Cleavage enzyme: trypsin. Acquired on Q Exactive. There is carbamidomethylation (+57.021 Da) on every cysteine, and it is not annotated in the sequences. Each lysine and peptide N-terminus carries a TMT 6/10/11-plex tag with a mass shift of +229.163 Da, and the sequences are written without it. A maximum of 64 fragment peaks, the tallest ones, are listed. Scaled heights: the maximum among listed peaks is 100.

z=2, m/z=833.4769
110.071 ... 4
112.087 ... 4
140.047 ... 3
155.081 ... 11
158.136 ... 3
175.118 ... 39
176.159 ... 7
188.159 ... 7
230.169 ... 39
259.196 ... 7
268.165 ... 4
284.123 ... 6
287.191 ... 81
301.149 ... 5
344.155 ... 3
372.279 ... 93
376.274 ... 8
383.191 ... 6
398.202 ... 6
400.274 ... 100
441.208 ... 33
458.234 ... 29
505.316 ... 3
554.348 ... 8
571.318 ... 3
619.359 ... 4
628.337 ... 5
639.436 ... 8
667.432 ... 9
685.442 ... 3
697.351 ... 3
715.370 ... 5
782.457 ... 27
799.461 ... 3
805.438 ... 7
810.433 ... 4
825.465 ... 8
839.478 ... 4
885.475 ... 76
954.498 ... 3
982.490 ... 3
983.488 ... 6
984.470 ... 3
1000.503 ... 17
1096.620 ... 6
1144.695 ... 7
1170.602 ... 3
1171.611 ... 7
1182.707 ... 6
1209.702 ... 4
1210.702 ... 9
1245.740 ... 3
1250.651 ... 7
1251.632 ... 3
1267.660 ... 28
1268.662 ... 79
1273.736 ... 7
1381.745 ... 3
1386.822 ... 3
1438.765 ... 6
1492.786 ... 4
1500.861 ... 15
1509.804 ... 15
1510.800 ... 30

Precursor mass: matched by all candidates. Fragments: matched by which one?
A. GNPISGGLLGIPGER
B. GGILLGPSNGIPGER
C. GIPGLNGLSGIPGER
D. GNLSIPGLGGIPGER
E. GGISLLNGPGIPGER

Option C.

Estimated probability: 0.99
Fragment annotation: 112.087: imm(R-17), 155.081: internal-PG, 175.118: y(1), 230.169: intact tag, 259.196: a(1), 268.165: internal-IPG, 284.123: internal-PGE, 287.191: b(1), 344.155: y(3)-17, 372.279: a(2), 400.274: b(2), 441.208: y(4)-17, 458.234: y(4), 554.348: b(4), 571.318: y(5), 628.337: y(6), 639.436: a(5), 667.432: b(5), 715.370: y(7), 885.475: y(9), 982.490: y(10)-17